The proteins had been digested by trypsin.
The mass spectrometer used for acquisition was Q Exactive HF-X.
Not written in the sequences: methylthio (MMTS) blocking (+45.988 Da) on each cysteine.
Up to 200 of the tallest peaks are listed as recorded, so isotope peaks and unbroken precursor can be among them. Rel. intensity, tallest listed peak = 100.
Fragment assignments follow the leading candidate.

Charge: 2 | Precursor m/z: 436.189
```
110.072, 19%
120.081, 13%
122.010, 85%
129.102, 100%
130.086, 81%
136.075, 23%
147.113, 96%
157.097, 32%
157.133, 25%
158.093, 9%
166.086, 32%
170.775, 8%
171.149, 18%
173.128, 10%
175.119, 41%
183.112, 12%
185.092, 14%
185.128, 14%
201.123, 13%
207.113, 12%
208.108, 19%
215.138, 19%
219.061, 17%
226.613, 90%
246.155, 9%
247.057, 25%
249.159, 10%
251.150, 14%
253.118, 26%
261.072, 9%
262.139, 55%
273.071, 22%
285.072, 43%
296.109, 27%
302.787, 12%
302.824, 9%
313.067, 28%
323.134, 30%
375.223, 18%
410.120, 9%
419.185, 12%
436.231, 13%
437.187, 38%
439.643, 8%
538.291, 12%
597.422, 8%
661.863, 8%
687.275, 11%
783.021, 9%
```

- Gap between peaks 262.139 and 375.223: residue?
  The peaks are 113.084 apart, matching leucine or isoleucine (L/I) with residue mass 113.084.

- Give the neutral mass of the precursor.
  Result 870.363 Da; calc: (m/z − 1.00728) × 2.

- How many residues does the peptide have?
  A total of 7 residues.

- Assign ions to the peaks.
    129.102 y1-H2O
  147.113 y1
  130.086 y1-NH3
  262.139 y2
  157.097 a2
  136.075 immonium Y
  375.223 y3
  185.092 b2
  538.291 y4
  687.275 y5
  410.120 int PCY

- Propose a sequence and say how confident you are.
  SPCYIDK (near certain, 99%)